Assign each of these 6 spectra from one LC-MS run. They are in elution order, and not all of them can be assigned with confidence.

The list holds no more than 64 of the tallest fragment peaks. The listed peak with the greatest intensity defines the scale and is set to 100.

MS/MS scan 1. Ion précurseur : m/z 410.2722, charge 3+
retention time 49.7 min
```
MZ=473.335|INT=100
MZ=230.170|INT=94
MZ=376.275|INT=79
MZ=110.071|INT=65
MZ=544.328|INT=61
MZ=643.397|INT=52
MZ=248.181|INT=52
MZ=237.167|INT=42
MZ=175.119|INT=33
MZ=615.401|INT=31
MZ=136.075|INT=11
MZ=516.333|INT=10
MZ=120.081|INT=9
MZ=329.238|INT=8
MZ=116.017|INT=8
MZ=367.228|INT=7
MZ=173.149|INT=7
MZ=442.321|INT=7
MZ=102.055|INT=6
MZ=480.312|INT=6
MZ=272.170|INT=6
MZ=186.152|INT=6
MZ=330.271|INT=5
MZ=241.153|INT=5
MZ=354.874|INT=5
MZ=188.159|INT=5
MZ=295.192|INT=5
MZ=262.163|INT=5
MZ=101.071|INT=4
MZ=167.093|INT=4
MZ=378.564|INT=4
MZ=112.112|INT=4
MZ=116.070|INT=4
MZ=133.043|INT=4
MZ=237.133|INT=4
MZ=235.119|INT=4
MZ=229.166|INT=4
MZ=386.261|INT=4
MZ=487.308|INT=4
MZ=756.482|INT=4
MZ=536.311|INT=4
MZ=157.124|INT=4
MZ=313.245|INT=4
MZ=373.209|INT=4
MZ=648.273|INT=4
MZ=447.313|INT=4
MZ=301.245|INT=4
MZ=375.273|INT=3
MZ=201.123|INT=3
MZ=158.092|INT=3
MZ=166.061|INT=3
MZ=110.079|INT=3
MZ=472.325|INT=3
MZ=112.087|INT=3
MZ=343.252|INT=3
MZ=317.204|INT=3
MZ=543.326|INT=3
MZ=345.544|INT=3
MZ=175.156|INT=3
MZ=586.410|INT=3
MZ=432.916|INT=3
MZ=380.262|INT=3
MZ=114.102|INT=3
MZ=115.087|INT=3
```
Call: K[TMT6plex]DAVIPK[TMT6plex]
Match probability: 40%
Explained peaks:
```
MZ=473.335|INT=100 "unknown"
MZ=230.170|INT=94 "cleaved tag"
MZ=376.275|INT=79 "y(1)"
MZ=110.071|INT=65 "unknown"
MZ=544.328|INT=61 "b(3)"
MZ=643.397|INT=52 "b(4)"
MZ=248.181|INT=52 "unknown"
MZ=237.167|INT=42 "y(2)^2"
MZ=175.119|INT=33 "unknown"
MZ=615.401|INT=31 "a(4)"
MZ=136.075|INT=11 "unknown"
MZ=516.333|INT=10 "a(3)"
MZ=120.081|INT=9 "unknown"
MZ=329.238|INT=8 "unknown"
MZ=116.017|INT=8 "unknown"
MZ=367.228|INT=7 "unknown"
MZ=173.149|INT=7 "unknown"
MZ=442.321|INT=7 "unknown"
MZ=102.055|INT=6 "unknown"
MZ=480.312|INT=6 "unknown"
MZ=272.170|INT=6 "unknown"
MZ=186.152|INT=6 "unknown"
MZ=330.271|INT=5 "a(1)"
MZ=241.153|INT=5 "unknown"
MZ=354.874|INT=5 "unknown"
MZ=188.159|INT=5 "unknown"
MZ=295.192|INT=5 "unknown"
MZ=262.163|INT=5 "unknown"
MZ=101.071|INT=4 "unknown"
MZ=167.093|INT=4 "unknown"
MZ=378.564|INT=4 "unknown"
MZ=112.112|INT=4 "unknown"
MZ=116.070|INT=4 "unknown"
MZ=133.043|INT=4 "unknown"
MZ=237.133|INT=4 "unknown"
MZ=235.119|INT=4 "unknown"
MZ=229.166|INT=4 "y(4)^3"
MZ=386.261|INT=4 "unknown"
MZ=487.308|INT=4 "unknown"
MZ=756.482|INT=4 "b(5)"
MZ=536.311|INT=4 "unknown"
MZ=157.124|INT=4 "unknown"
MZ=313.245|INT=4 "unknown"
MZ=373.209|INT=4 "unknown"
MZ=648.273|INT=4 "unknown"
MZ=447.313|INT=4 "unknown"
MZ=301.245|INT=4 "unknown"
MZ=375.273|INT=3 "unknown"
MZ=201.123|INT=3 "unknown"
MZ=158.092|INT=3 "unknown"
MZ=166.061|INT=3 "unknown"
MZ=110.079|INT=3 "unknown"
MZ=472.325|INT=3 "unknown"
MZ=112.087|INT=3 "unknown"
MZ=343.252|INT=3 "unknown"
MZ=317.204|INT=3 "unknown"
MZ=543.326|INT=3 "unknown"
MZ=345.544|INT=3 "unknown"
MZ=175.156|INT=3 "unknown"
MZ=586.410|INT=3 "y(3)"
MZ=432.916|INT=3 "unknown"
MZ=380.262|INT=3 "unknown"
MZ=114.102|INT=3 "unknown"
MZ=115.087|INT=3 "unknown"
```

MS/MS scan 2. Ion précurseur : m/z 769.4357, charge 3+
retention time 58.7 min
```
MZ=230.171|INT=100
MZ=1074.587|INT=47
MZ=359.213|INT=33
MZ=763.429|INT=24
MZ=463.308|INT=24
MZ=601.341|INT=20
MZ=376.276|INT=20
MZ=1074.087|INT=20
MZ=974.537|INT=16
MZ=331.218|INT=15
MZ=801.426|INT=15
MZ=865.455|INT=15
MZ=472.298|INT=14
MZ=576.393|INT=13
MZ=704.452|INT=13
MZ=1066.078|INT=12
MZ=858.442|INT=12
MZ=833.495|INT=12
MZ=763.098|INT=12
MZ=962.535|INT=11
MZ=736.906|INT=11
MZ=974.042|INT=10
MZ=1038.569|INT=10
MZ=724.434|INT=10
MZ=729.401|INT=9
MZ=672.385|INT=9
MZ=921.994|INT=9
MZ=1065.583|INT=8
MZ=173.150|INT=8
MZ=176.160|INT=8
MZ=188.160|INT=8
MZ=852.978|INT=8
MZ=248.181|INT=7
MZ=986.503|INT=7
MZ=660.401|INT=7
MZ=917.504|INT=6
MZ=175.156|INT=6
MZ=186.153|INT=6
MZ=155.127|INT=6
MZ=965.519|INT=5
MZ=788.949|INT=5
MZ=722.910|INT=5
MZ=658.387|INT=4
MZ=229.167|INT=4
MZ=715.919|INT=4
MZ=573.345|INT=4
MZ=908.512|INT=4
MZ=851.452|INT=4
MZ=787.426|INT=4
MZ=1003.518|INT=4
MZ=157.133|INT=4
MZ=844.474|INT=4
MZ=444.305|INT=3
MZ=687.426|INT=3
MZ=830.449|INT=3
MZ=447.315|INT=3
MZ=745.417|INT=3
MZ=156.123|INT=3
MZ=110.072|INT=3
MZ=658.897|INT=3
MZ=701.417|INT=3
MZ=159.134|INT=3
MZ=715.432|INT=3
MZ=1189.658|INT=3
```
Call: [TMT6plex]-ELEQEQK[TMT6plex]EEQLSK[TMT6plex] selected as M+1
Match probability: 99%
Explained peaks:
```
MZ=230.171|INT=100 "cleaved tag"
MZ=1074.587|INT=47 "unknown"
MZ=359.213|INT=33 "b(1)"
MZ=763.429|INT=24 "prec-NH3^3"
MZ=463.308|INT=24 "y(2)"
MZ=601.341|INT=20 "b(3)"
MZ=376.276|INT=20 "y(1)"
MZ=1074.087|INT=20 "unknown"
MZ=974.537|INT=16 "y(12)^2 M+1"
MZ=331.218|INT=15 "a(1)"
MZ=801.426|INT=15 "b(9)^2"
MZ=865.455|INT=15 "b(10)^2"
MZ=472.298|INT=14 "b(2)"
MZ=576.393|INT=13 "y(3)"
MZ=704.452|INT=13 "y(4)"
MZ=1066.078|INT=12 "unknown"
MZ=858.442|INT=12 "b(5)"
MZ=833.495|INT=12 "y(5)"
MZ=763.098|INT=12 "prec-H2O^3"
MZ=962.535|INT=11 "y(6)"
MZ=736.906|INT=11 "b(8)^2"
MZ=974.042|INT=10 "y(12)^2"
MZ=1038.569|INT=10 "unknown"
MZ=724.434|INT=10 "y(8)^2"
MZ=729.401|INT=9 "b(4)"
MZ=672.385|INT=9 "b(7)^2"
MZ=921.994|INT=9 "b(11)^2"
MZ=1065.583|INT=8 "unknown"
MZ=173.150|INT=8 "unknown"
MZ=176.160|INT=8 "unknown"
MZ=188.160|INT=8 "unknown"
MZ=852.978|INT=8 "y(10)^2"
MZ=248.181|INT=7 "unknown"
MZ=986.503|INT=7 "b(6)"
MZ=660.401|INT=7 "y(7)^2"
MZ=917.504|INT=6 "y(11)^2"
MZ=175.156|INT=6 "unknown"
MZ=186.153|INT=6 "unknown"
MZ=155.127|INT=6 "unknown"
MZ=965.519|INT=5 "b(12)^2"
MZ=788.949|INT=5 "y(9)^2"
MZ=722.910|INT=5 "unknown"
MZ=658.387|INT=4 "unknown"
MZ=229.167|INT=4 "unknown"
MZ=715.919|INT=4 "y(8)-NH3^2"
MZ=573.345|INT=4 "a(3)"
MZ=908.512|INT=4 "unknown"
MZ=851.452|INT=4 "unknown"
MZ=787.426|INT=4 "unknown"
MZ=1003.518|INT=4 "unknown"
MZ=157.133|INT=4 "unknown"
MZ=844.474|INT=4 "y(10)-NH3^2"
MZ=444.305|INT=3 "a(2)"
MZ=687.426|INT=3 "y(4)-NH3"
MZ=830.449|INT=3 "a(5)"
MZ=447.315|INT=3 "unknown"
MZ=745.417|INT=3 "unknown"
MZ=156.123|INT=3 "unknown"
MZ=110.072|INT=3 "unknown"
MZ=658.897|INT=3 "unknown"
MZ=701.417|INT=3 "unknown"
MZ=159.134|INT=3 "unknown"
MZ=715.432|INT=3 "y(8)-H2O^2"
MZ=1189.658|INT=3 "unknown"
```

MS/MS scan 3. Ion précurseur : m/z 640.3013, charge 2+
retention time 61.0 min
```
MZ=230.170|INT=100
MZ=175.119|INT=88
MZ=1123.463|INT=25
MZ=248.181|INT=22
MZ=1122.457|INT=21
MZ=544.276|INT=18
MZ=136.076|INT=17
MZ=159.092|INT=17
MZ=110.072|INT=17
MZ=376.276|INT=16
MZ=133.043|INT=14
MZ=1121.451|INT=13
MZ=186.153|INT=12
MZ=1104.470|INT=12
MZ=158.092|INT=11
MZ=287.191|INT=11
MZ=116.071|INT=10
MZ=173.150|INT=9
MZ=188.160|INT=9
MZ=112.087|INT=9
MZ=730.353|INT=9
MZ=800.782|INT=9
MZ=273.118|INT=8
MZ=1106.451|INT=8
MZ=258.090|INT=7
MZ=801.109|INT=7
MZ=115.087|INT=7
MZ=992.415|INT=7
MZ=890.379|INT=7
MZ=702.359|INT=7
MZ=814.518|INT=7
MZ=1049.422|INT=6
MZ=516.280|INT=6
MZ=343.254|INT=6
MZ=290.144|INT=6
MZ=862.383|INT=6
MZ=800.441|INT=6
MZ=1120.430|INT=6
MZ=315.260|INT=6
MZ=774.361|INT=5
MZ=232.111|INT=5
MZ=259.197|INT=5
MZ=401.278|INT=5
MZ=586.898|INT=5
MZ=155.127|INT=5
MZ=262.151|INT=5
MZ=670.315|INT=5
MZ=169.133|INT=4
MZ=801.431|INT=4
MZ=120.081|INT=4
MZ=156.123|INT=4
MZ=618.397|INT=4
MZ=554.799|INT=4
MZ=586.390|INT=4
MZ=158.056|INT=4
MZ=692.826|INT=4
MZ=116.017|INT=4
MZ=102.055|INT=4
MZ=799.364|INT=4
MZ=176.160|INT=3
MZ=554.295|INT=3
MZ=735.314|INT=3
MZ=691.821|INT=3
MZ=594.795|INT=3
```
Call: [TMT6plex]-GPC[Carbamidomethyl]WC[Carbamidomethyl]VDR selected as M+1
Match probability: 98%
Explained peaks:
```
MZ=230.170|INT=100 "cleaved tag"
MZ=175.119|INT=88 "y(1)"
MZ=1123.463|INT=25 "unknown"
MZ=248.181|INT=22 "unknown"
MZ=1122.457|INT=21 "unknown"
MZ=544.276|INT=18 "b(3)"
MZ=136.076|INT=17 "unknown"
MZ=159.092|INT=17 "imm W"
MZ=110.072|INT=17 "unknown"
MZ=376.276|INT=16 "unknown"
MZ=133.043|INT=14 "imm C(cam)"
MZ=1121.451|INT=13 "unknown"
MZ=186.153|INT=12 "unknown"
MZ=1104.470|INT=12 "b(7)"
MZ=158.092|INT=11 "y(1)-NH3"
MZ=287.191|INT=11 "b(1)"
MZ=116.071|INT=10 "unknown"
MZ=173.150|INT=9 "unknown"
MZ=188.160|INT=9 "unknown"
MZ=112.087|INT=9 "imm R-NH3"
MZ=730.353|INT=9 "b(4)"
MZ=800.782|INT=9 "unknown"
MZ=273.118|INT=8 "y(2)-NH3"
MZ=1106.451|INT=8 "unknown"
MZ=258.090|INT=7 "unknown"
MZ=801.109|INT=7 "unknown"
MZ=115.087|INT=7 "unknown"
MZ=992.415|INT=7 "y(7)"
MZ=890.379|INT=7 "b(5)"
MZ=702.359|INT=7 "a(4)"
MZ=814.518|INT=7 "unknown"
MZ=1049.422|INT=6 "unknown"
MZ=516.280|INT=6 "a(3)"
MZ=343.254|INT=6 "unknown"
MZ=290.144|INT=6 "y(2)"
MZ=862.383|INT=6 "a(5)"
MZ=800.441|INT=6 "unknown"
MZ=1120.430|INT=6 "unknown"
MZ=315.260|INT=6 "unknown"
MZ=774.361|INT=5 "unknown"
MZ=232.111|INT=5 "unknown"
MZ=259.197|INT=5 "a(1)"
MZ=401.278|INT=5 "unknown"
MZ=586.898|INT=5 "unknown"
MZ=155.127|INT=5 "unknown"
MZ=262.151|INT=5 "unknown"
MZ=670.315|INT=5 "unknown"
MZ=169.133|INT=4 "unknown"
MZ=801.431|INT=4 "unknown"
MZ=120.081|INT=4 "unknown"
MZ=156.123|INT=4 "unknown"
MZ=618.397|INT=4 "unknown"
MZ=554.799|INT=4 "unknown"
MZ=586.390|INT=4 "unknown"
MZ=158.056|INT=4 "unknown"
MZ=692.826|INT=4 "unknown"
MZ=116.017|INT=4 "unknown"
MZ=102.055|INT=4 "unknown"
MZ=799.364|INT=4 "unknown"
MZ=176.160|INT=3 "unknown"
MZ=554.295|INT=3 "unknown"
MZ=735.314|INT=3 "y(5)"
MZ=691.821|INT=3 "unknown"
MZ=594.795|INT=3 "unknown"
```

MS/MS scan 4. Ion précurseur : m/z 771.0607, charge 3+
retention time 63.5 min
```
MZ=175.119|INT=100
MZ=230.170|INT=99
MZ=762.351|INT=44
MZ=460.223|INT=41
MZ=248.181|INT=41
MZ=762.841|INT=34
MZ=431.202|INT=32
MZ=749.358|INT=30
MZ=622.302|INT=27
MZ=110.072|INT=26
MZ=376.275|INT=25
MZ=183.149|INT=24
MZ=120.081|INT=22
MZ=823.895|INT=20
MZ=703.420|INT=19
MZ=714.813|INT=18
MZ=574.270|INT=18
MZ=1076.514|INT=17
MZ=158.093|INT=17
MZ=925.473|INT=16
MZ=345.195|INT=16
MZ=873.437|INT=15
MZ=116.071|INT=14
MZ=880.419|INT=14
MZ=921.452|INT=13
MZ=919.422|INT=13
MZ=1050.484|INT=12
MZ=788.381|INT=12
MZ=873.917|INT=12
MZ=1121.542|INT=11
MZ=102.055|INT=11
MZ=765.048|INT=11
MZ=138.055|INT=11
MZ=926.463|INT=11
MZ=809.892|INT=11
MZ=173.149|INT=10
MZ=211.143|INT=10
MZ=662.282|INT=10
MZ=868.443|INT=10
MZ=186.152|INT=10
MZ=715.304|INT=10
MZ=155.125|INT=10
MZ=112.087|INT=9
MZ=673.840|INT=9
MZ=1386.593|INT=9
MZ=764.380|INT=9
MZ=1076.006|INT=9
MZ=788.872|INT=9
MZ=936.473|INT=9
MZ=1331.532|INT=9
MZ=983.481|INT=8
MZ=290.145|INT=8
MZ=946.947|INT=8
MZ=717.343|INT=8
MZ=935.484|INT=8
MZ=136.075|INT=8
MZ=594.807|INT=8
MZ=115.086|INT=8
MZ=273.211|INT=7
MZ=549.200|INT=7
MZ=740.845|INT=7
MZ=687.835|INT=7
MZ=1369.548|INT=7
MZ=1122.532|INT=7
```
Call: [TMT6plex]-DDNPC[Carbamidomethyl]K[TMT6plex]GESGGAVFLER selected as M+2
Match probability: 99%
Explained peaks:
```
MZ=175.119|INT=100 "y(1)"
MZ=230.170|INT=99 "cleaved tag"
MZ=762.351|INT=44 "unknown"
MZ=460.223|INT=41 "b(2)"
MZ=248.181|INT=41 "unknown"
MZ=762.841|INT=34 "unknown"
MZ=431.202|INT=32 "unknown"
MZ=749.358|INT=30 "unknown"
MZ=622.302|INT=27 "unknown"
MZ=110.072|INT=26 "unknown"
MZ=376.275|INT=25 "unknown"
MZ=183.149|INT=24 "unknown"
MZ=120.081|INT=22 "imm F"
MZ=823.895|INT=20 "b(12)^2"
MZ=703.420|INT=19 "unknown"
MZ=714.813|INT=18 "unknown"
MZ=574.270|INT=18 "b(3)"
MZ=1076.514|INT=17 "unknown"
MZ=158.093|INT=17 "y(1)-NH3"
MZ=925.473|INT=16 "y(15)^2"
MZ=345.195|INT=16 "b(1)"
MZ=873.437|INT=15 "b(13)^2"
MZ=116.071|INT=14 "unknown"
MZ=880.419|INT=14 "unknown"
MZ=921.452|INT=13 "unknown"
MZ=919.422|INT=13 "unknown"
MZ=1050.484|INT=12 "unknown"
MZ=788.381|INT=12 "b(11)^2"
MZ=873.917|INT=12 "unknown"
MZ=1121.542|INT=11 "y(11)"
MZ=102.055|INT=11 "imm E"
MZ=765.048|INT=11 "unknown"
MZ=138.055|INT=11 "unknown"
MZ=926.463|INT=11 "unknown"
MZ=809.892|INT=11 "unknown"
MZ=173.149|INT=10 "unknown"
MZ=211.143|INT=10 "unknown"
MZ=662.282|INT=10 "unknown"
MZ=868.443|INT=10 "y(14)^2"
MZ=186.152|INT=10 "unknown"
MZ=715.304|INT=10 "unknown"
MZ=155.125|INT=10 "unknown"
MZ=112.087|INT=9 "imm R-NH3"
MZ=673.840|INT=9 "unknown"
MZ=1386.593|INT=9 "unknown"
MZ=764.380|INT=9 "prec-H2O^3"
MZ=1076.006|INT=9 "unknown"
MZ=788.872|INT=9 "unknown"
MZ=936.473|INT=9 "unknown"
MZ=1331.532|INT=9 "unknown"
MZ=983.481|INT=8 "unknown"
MZ=290.145|INT=8 "unknown"
MZ=946.947|INT=8 "b(14)^2"
MZ=717.343|INT=8 "unknown"
MZ=935.484|INT=8 "y(9)"
MZ=136.075|INT=8 "unknown"
MZ=594.807|INT=8 "b(6)^2"
MZ=115.086|INT=8 "unknown"
MZ=273.211|INT=7 "unknown"
MZ=549.200|INT=7 "unknown"
MZ=740.845|INT=7 "unknown"
MZ=687.835|INT=7 "b(8)^2"
MZ=1369.548|INT=7 "unknown"
MZ=1122.532|INT=7 "unknown"
```

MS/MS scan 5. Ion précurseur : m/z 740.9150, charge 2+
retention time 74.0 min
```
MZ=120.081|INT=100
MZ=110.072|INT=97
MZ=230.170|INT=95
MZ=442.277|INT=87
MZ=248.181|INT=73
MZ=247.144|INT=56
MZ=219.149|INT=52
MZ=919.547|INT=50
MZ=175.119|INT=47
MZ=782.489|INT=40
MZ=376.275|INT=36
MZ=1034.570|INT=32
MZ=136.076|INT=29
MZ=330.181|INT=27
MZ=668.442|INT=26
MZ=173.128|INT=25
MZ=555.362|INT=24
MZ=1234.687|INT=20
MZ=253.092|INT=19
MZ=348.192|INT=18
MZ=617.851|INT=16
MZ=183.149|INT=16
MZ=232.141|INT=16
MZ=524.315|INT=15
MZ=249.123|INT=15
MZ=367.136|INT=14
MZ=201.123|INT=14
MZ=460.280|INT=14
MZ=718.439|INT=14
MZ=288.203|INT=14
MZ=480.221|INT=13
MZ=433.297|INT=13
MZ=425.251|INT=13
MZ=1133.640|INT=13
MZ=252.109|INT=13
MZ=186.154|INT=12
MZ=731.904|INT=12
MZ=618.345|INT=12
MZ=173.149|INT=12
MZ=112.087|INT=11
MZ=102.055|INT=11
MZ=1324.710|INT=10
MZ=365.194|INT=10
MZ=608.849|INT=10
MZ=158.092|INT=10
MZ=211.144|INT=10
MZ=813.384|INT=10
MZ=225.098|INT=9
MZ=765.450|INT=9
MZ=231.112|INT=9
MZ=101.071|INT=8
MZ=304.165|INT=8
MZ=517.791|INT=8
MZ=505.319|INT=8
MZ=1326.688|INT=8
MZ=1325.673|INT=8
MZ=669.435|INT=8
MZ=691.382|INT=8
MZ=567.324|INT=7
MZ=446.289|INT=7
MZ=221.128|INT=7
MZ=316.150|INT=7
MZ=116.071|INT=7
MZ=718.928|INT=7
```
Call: VFTVDHNLLPIGR
Match probability: 99%
Explained peaks:
```
MZ=120.081|INT=100 "imm F"
MZ=110.072|INT=97 "imm H"
MZ=230.170|INT=95 "unknown"
MZ=442.277|INT=87 "y(4)"
MZ=248.181|INT=73 "unknown"
MZ=247.144|INT=56 "b(2)"
MZ=219.149|INT=52 "a(2)"
MZ=919.547|INT=50 "y(8)"
MZ=175.119|INT=47 "y(1)"
MZ=782.489|INT=40 "y(7)"
MZ=376.275|INT=36 "unknown"
MZ=1034.570|INT=32 "y(9)"
MZ=136.076|INT=29 "unknown"
MZ=330.181|INT=27 "b(3)-H2O"
MZ=668.442|INT=26 "y(6)"
MZ=173.128|INT=25 "int. TV-CO"
MZ=555.362|INT=24 "y(5)"
MZ=1234.687|INT=20 "y(11)"
MZ=253.092|INT=19 "int. DH"
MZ=348.192|INT=18 "b(3)"
MZ=617.851|INT=16 "y(11)^2"
MZ=183.149|INT=16 "int. LP-CO"
MZ=232.141|INT=16 "y(2)"
MZ=524.315|INT=15 "unknown"
MZ=249.123|INT=15 "int. FT"
MZ=367.136|INT=14 "int. DHN"
MZ=201.123|INT=14 "int. TV"
MZ=460.280|INT=14 "y(8)^2"
MZ=718.439|INT=14 "unknown"
MZ=288.203|INT=14 "unknown"
MZ=480.221|INT=13 "int. DHNL"
MZ=433.297|INT=13 "unknown"
MZ=425.251|INT=13 "y(4)-NH3"
MZ=1133.640|INT=13 "y(10)"
MZ=252.109|INT=13 "int. HN"
MZ=186.154|INT=12 "unknown"
MZ=731.904|INT=12 "prec-H2O^2"
MZ=618.345|INT=12 "unknown"
MZ=173.149|INT=12 "unknown"
MZ=112.087|INT=11 "imm R-NH3"
MZ=102.055|INT=11 "unknown"
MZ=1324.710|INT=10 "unknown"
MZ=365.194|INT=10 "int. HNL"
MZ=608.849|INT=10 "y(11)-H2O^2"
MZ=158.092|INT=10 "y(1)-NH3"
MZ=211.144|INT=10 "int. LP"
MZ=813.384|INT=10 "b(7)"
MZ=225.098|INT=9 "int. DH-CO"
MZ=765.450|INT=9 "unknown"
MZ=231.112|INT=9 "int. FT-H2O"
MZ=101.071|INT=8 "unknown"
MZ=304.165|INT=8 "unknown"
MZ=517.791|INT=8 "y(9)^2"
MZ=505.319|INT=8 "unknown"
MZ=1326.688|INT=8 "unknown"
MZ=1325.673|INT=8 "unknown"
MZ=669.435|INT=8 "unknown"
MZ=691.382|INT=8 "y(12)^2"
MZ=567.324|INT=7 "y(10)^2"
MZ=446.289|INT=7 "unknown"
MZ=221.128|INT=7 "int. FT-CO"
MZ=316.150|INT=7 "int. TVD"
MZ=116.071|INT=7 "unknown"
MZ=718.928|INT=7 "unknown"
```

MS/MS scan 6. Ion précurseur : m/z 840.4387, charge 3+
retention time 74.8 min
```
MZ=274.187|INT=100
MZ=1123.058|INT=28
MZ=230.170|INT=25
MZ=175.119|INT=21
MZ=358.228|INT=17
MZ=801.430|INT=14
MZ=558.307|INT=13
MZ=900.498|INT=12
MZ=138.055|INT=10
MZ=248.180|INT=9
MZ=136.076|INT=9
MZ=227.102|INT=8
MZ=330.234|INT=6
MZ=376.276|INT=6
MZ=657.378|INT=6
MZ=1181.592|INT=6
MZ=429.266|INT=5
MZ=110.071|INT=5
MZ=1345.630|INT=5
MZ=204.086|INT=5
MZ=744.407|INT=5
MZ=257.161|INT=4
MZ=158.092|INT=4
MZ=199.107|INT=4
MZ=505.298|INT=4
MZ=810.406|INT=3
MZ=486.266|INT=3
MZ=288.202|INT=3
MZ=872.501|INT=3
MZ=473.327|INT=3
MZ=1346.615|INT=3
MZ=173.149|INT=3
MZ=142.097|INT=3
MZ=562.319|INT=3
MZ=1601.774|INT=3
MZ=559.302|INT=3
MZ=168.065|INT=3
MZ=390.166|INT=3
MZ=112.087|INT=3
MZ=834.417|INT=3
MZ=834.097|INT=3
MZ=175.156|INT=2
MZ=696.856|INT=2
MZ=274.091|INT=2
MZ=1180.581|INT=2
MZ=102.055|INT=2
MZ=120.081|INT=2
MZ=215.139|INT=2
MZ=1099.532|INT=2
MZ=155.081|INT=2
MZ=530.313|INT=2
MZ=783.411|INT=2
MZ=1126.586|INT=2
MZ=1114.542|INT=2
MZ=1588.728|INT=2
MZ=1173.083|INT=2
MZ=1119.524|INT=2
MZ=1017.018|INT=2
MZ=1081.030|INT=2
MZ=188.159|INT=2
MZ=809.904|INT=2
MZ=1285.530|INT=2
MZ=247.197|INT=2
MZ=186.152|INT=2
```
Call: [TMT6plex]-QAEVSGVPEYLTNC[Carbamidomethyl]VRPDVR selected as M+1
Match probability: 99%
Explained peaks:
```
MZ=274.187|INT=100 "y(2)"
MZ=1123.058|INT=28 "b(18)^2"
MZ=230.170|INT=25 "cleaved tag"
MZ=175.119|INT=21 "y(1)"
MZ=358.228|INT=17 "b(1)"
MZ=801.430|INT=14 "b(6)"
MZ=558.307|INT=13 "b(3)"
MZ=900.498|INT=12 "b(7)"
MZ=138.055|INT=10 "unknown"
MZ=248.180|INT=9 "unknown"
MZ=136.076|INT=9 "imm Y"
MZ=227.102|INT=8 "int. PE"
MZ=330.234|INT=6 "a(1)"
MZ=376.276|INT=6 "unknown"
MZ=657.378|INT=6 "b(4)"
MZ=1181.592|INT=6 "unknown"
MZ=429.266|INT=5 "b(2)"
MZ=110.071|INT=5 "unknown"
MZ=1345.630|INT=5 "unknown"
MZ=204.086|INT=5 "unknown"
MZ=744.407|INT=5 "b(5)"
MZ=257.161|INT=4 "y(2)-NH3"
MZ=158.092|INT=4 "y(1)-NH3"
MZ=199.107|INT=4 "int. PE-CO"
MZ=505.298|INT=4 "unknown"
MZ=810.406|INT=3 "y(13)^2 M+1"
MZ=486.266|INT=3 "y(4)"
MZ=288.202|INT=3 "unknown"
MZ=872.501|INT=3 "a(7)"
MZ=473.327|INT=3 "unknown"
MZ=1346.615|INT=3 "unknown"
MZ=173.149|INT=3 "unknown"
MZ=142.097|INT=3 "unknown"
MZ=562.319|INT=3 "unknown"
MZ=1601.774|INT=3 "y(13)-NH3"
MZ=559.302|INT=3 "unknown"
MZ=168.065|INT=3 "unknown"
MZ=390.166|INT=3 "int. PEY"
MZ=112.087|INT=3 "imm R-NH3"
MZ=834.417|INT=3 "unknown"
MZ=834.097|INT=3 "prec-H2O^3"
MZ=175.156|INT=2 "unknown"
MZ=696.856|INT=2 "y(11)^2"
MZ=274.091|INT=2 "unknown"
MZ=1180.581|INT=2 "unknown"
MZ=102.055|INT=2 "imm E"
MZ=120.081|INT=2 "unknown"
MZ=215.139|INT=2 "int. LT"
MZ=1099.532|INT=2 "y(9)-NH3"
MZ=155.081|INT=2 "unknown"
MZ=530.313|INT=2 "a(3)"
MZ=783.411|INT=2 "b(6)-H2O"
MZ=1126.586|INT=2 "b(9)"
MZ=1114.542|INT=2 "b(18)-NH3^2"
MZ=1588.728|INT=2 "unknown"
MZ=1173.083|INT=2 "unknown"
MZ=1119.524|INT=2 "unknown"
MZ=1017.018|INT=2 "b(16)^2"
MZ=1081.030|INT=2 "y(19)^2"
MZ=188.159|INT=2 "unknown"
MZ=809.904|INT=2 "y(13)^2"
MZ=1285.530|INT=2 "unknown"
MZ=247.197|INT=2 "unknown"
MZ=186.152|INT=2 "unknown"
```

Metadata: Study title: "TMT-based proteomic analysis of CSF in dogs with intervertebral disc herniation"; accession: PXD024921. Material from Canis lupus familiaris was analysed. The study profiles cerebrospinal fluid proteins in dogs with intervertebral disc herniation and in healthy control dogs, to find disease-related proteins and pathways. Nine affected and six healthy dogs were labelled with TMT 10-plex across two multiplexed experiments, each including a pooled internal standard. Metabolomics was done separately. CSF proteins (35 µg) reduced, alkylated, acetone-precipitated, trypsin-digested, TMT 10-plex labelled with pooled internal standard (131); nano-LC on 50 cm PepMap C18, 120 min gradient, Q Exactive Plus positive DDA Top8. Conditions of this sample: material: cerebrospinal fluid; multiplexed groups: intervertebral disc herniation and healthy control, with pooled internal standard. The proteins had been digested by trypsin. Data were collected on Q Exactive Plus.